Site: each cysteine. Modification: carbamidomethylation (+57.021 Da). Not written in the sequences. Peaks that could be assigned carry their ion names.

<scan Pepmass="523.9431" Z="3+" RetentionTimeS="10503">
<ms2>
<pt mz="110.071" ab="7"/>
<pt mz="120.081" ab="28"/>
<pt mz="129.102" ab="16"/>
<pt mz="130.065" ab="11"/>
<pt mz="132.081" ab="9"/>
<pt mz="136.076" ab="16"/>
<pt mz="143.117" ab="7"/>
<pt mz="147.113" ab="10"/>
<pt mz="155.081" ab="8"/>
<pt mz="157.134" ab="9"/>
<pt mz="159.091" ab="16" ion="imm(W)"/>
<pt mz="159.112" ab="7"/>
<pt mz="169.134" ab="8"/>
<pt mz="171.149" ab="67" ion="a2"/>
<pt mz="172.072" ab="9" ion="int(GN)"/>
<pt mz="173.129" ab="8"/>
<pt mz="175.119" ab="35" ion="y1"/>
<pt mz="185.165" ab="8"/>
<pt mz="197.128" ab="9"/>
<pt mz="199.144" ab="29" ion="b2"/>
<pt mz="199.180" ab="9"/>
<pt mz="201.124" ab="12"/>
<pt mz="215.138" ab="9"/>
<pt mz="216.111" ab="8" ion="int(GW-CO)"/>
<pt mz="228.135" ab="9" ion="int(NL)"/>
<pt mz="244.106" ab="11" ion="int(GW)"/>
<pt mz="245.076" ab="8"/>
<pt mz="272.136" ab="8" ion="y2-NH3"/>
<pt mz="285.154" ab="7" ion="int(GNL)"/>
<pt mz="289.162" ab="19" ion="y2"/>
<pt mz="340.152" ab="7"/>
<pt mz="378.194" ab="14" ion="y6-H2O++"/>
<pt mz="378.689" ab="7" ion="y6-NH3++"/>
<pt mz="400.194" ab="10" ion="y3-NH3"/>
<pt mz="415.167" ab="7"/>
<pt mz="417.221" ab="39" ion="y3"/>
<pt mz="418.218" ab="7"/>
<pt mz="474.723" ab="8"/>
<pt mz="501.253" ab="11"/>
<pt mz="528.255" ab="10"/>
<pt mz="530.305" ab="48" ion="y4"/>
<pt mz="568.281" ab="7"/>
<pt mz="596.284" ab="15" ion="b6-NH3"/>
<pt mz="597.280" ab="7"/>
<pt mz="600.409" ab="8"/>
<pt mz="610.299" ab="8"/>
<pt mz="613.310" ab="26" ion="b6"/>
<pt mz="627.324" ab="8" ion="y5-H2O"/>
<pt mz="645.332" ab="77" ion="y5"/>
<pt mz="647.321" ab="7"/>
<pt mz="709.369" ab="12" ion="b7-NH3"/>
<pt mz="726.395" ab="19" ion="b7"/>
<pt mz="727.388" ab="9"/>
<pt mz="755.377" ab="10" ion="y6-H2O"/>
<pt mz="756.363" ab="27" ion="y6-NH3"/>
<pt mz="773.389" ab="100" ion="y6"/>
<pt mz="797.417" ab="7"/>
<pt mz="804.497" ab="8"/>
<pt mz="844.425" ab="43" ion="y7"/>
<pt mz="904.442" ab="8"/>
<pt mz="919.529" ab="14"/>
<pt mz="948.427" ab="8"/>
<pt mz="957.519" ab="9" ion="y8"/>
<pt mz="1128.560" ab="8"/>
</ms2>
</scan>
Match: VVGWGNLAQDLQNR
Conf.: 0.99
Competing matches: nothing close
Elemental formula: C68H108N22O21 | Error: +1.0 ppm | Intensity explained: 66% | Cleavages seen: 9 of 13 | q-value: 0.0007

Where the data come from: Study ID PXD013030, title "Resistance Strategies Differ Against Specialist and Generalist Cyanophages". Sample details: organism: Synechococcus; treatment: cyanophage infection. Enzymatic digestion was performed using trypsin. Data were collected with HCD fragmentation on Q Exactive.